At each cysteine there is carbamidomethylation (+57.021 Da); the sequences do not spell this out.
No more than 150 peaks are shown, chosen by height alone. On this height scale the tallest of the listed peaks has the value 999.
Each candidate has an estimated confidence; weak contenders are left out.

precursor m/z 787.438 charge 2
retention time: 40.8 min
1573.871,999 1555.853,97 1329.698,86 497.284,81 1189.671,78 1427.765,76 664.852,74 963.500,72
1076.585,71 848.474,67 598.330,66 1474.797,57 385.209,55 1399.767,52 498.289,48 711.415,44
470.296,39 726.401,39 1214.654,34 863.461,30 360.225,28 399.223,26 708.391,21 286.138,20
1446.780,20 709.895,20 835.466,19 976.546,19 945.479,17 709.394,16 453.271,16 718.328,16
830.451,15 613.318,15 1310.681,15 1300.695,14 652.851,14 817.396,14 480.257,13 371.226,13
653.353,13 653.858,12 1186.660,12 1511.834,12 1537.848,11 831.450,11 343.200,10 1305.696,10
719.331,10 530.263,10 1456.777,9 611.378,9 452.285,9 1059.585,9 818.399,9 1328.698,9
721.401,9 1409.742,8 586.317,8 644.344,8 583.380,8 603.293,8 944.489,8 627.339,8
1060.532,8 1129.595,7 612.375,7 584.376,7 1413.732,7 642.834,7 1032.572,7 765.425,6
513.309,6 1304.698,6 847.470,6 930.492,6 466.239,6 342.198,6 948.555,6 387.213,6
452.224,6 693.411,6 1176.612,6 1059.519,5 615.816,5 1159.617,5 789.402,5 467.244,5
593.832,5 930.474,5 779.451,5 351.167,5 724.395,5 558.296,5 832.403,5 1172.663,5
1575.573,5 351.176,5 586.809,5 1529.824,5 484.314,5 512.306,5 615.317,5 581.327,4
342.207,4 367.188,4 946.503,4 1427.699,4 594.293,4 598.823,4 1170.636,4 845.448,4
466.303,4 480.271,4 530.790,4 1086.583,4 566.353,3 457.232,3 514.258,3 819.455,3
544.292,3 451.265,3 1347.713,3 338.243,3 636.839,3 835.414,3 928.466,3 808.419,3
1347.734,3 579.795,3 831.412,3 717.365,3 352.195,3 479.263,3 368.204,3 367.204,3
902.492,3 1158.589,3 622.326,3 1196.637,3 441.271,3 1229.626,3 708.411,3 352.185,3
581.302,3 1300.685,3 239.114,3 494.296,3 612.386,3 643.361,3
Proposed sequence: VGLDLLDHLTHNVK
Estimated confidence: 99%
Alternative assignments: none close
PTMs: none
Monoisotopic mass: 1572.8624 Da
Intensity explained: 74%
Backbone bonds with an ion: 12 of 13
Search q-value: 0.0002
From protein: 4-hydroxyphenylpyruvate dioxygenase (CCNA_02616, A0A0H3CB33)
Protein positions: 157-170
Precursor neutral mass: 1572.861 Da
Peptide ends: one end was not made by the enzyme
Order not fixed by the main ion series: G2-L3
Annotation: 239.114 -> int TH; 286.138 -> int GLD; 343.200 -> y(3)-NH3; 351.176 -> int HNV; 360.225 -> y(3); 385.209 -> b(4); 399.223 -> int GLDL; 452.224 -> int THNV; 457.232 -> int DLLD; 466.239 -> int LTHN; 479.263 -> int LLDH; 480.257 -> y(4)-NH3; 497.284 -> y(4); 498.289 -> y(4) isotope; 581.302 -> y(5)-NH3; 583.380 -> a(6); 598.330 -> y(5); 598.823 -> b(11)-H2O^2; 611.378 -> b(6); 612.386 -> b(6) isotope; 644.344 -> y(11)-NH3^2; 652.851 -> y(11)^2; 653.353 -> y(11)^2 isotope; 653.858 -> y(11)^2 2nd isotope; 664.852 -> b(12)^2; 693.411 -> y(6)-H2O; 708.391 -> b(7)-H2O; 709.394 -> b(7)-H2O isotope; 711.415 -> y(6); 726.401 -> b(7); 835.466 -> a(8); 845.448 -> b(8)-H2O; 848.474 -> y(7); 863.461 -> b(8); 948.555 -> a(9); 963.500 -> y(8); 976.546 -> b(9); 1059.585 -> b(10)-H2O; 1076.585 -> y(9); 1186.660 -> a(11); 1189.671 -> y(10); 1196.637 -> b(11)-H2O; 1214.654 -> b(11); 1300.695 -> a(12); 1304.698 -> y(11); 1310.681 -> b(12)-H2O; 1328.698 -> b(12); 1399.767 -> y(12)-H2O; 1409.742 -> b(13)-H2O; 1427.765 -> b(13); 1474.797 -> y(13); 1573.871 -> precursor

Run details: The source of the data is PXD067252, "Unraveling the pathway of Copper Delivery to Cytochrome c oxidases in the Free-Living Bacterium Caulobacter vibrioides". This sample is of Caulobacter vibrioides NA1000 origin. Protein digestion was performed with trypsin. Instrument | timsTOF Pro.